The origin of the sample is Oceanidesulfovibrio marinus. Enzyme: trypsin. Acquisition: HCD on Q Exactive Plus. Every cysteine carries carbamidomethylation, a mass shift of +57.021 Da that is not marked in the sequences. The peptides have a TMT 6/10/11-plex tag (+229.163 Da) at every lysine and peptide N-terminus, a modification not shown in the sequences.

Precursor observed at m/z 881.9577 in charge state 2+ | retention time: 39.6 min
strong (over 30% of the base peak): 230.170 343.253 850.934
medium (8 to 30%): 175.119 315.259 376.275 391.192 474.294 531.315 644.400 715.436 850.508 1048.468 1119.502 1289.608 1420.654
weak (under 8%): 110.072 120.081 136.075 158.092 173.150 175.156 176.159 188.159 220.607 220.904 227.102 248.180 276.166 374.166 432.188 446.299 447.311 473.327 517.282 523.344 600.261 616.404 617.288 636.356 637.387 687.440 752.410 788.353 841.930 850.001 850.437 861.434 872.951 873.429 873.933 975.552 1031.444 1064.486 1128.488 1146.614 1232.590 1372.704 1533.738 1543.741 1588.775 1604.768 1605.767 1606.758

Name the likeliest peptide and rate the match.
{"LMGLAPYGNPESER": "99%"}

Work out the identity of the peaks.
{"Imm-Y": 136.075, "y1-NH3": 158.092, "y1": 175.119, "internal-PE": 227.102, "whole tag": 230.170, "a1": 315.259, "b1": 343.253, "y3-NH3": 374.166, "y3": 391.192, "internal-PYGN": 432.188, "a2": 446.299, "b2": 474.294, "b3": 531.315, "y5-NH3": 600.261, "a4": 616.404, "y5": 617.288, "b4": 644.400, "a5": 687.440, "b5": 715.436, "y7": 788.353, "p-H2O 2+": 872.951, "b7": 975.552, "y9-NH3": 1031.444, "y9": 1048.468, "y10": 1119.502, "b9": 1146.614, "y11": 1232.590, "y12": 1289.608, "b11": 1372.704, "y13": 1420.654, "b13": 1588.775}
Probably co-isolated: GTEFM(ox)AMDNFK [z=2] - y1 376.275, b3 517.282, y2 523.344, y3 637.387, y4 752.410, b8 1128.488